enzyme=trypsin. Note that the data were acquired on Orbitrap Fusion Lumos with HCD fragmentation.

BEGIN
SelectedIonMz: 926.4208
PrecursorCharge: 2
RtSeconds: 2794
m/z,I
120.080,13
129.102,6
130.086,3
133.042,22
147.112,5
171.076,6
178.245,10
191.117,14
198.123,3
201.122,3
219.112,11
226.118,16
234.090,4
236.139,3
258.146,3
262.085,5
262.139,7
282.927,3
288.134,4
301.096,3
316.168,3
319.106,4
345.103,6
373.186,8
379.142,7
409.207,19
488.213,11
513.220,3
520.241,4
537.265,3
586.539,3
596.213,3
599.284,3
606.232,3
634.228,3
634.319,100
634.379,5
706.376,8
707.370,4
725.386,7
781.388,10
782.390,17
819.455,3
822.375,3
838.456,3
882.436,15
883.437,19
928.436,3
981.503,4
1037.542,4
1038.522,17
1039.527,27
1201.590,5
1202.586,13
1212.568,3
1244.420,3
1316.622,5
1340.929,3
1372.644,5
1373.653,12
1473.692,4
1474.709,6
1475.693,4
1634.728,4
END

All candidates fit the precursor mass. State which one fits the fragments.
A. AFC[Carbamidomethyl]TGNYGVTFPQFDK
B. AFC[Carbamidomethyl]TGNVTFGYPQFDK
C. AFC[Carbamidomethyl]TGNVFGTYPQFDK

A, namely AFC[Carbamidomethyl]TGNYGVTFPQFDK. In terms of matched b and y ions, the counts are 14 for A, 10 for B and 10 for C.

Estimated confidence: very strong, 99%
Interpreted peaks:
| m/z | ion |
|---|---|
| 120.080 | F immonium |
| 129.102 | y(1)-H2O |
| 130.086 | y(1)-NH3 |
| 133.042 | C(cam) immonium |
| 147.112 | y(1) |
| 191.117 | a(2) |
| 198.123 | internal PQ-CO |
| 201.122 | internal VT |
| 219.112 | b(2) |
| 226.118 | internal PQ |
| 234.090 | internal C[Carbamidomethyl]T-CO |
| 258.146 | internal GVT |
| 262.085 | internal C[Carbamidomethyl]T |
| 262.139 | y(2) |
| 301.096 | internal C[Carbamidomethyl]TG-H2O |
| 319.106 | internal C[Carbamidomethyl]TG |
| 373.186 | internal FPQ |
| 379.142 | b(3) |
| 409.207 | y(3) |
| 488.213 | internal PQFD |
| 520.241 | y(4)-NH3 |
| 537.265 | y(4) |
| 634.228 | b(6)-NH3 |
| 634.319 | y(5) |
| 781.388 | y(6) |
| 882.436 | y(7) |
| 981.503 | y(8) |
| 1038.522 | y(9) |
| 1201.590 | y(10) |
| 1372.644 | y(12) |
| 1473.692 | y(13) |